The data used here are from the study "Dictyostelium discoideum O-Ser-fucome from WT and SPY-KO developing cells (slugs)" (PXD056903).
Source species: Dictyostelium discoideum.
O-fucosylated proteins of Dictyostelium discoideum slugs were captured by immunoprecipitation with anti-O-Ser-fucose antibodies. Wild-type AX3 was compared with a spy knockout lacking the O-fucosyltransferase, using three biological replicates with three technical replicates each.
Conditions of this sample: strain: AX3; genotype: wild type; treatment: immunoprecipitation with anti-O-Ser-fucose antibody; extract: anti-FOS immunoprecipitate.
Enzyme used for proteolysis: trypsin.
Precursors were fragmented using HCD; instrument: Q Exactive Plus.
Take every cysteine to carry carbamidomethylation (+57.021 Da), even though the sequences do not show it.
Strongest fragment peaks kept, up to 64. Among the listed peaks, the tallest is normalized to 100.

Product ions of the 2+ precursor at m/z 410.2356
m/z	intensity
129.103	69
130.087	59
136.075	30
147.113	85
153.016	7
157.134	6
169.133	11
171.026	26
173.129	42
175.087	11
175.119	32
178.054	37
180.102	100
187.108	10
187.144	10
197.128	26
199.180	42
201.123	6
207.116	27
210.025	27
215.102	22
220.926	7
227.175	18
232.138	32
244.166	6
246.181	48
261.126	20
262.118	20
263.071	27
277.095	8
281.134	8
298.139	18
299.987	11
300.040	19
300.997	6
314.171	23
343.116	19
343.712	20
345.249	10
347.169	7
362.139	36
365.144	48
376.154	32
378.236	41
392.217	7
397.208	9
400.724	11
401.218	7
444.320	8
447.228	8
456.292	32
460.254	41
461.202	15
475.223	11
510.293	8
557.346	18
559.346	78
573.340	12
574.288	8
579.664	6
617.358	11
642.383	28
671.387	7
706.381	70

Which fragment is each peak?
y1 +K	147.113
y2 +V	246.181
y3 +V	345.249
y4 +V	444.320
y5 +D	559.346
y6 +M[Oxidation]	706.381
b2 +LM[Oxidation]	261.126
b3 +D	376.154
b4 +V	475.223
b5 +V	574.288
y1-H2O	129.103
y1-NH3	130.087
y6-CH4SO	642.383
b2-CH4SO	197.128
b5-CH4SO	510.293
a4	447.228
precursor-CH4SO++	378.236
DVV internal	314.171
M[Oxidation]DV internal	362.139

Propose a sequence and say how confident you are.
LM[Oxidation]DVVVK [99%]

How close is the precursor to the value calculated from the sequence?
The calculated m/z is 410.2359, so the error is -0.6 ppm.

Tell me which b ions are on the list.
b2, b3, b4 and b5.

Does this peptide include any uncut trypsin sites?
Count: 0.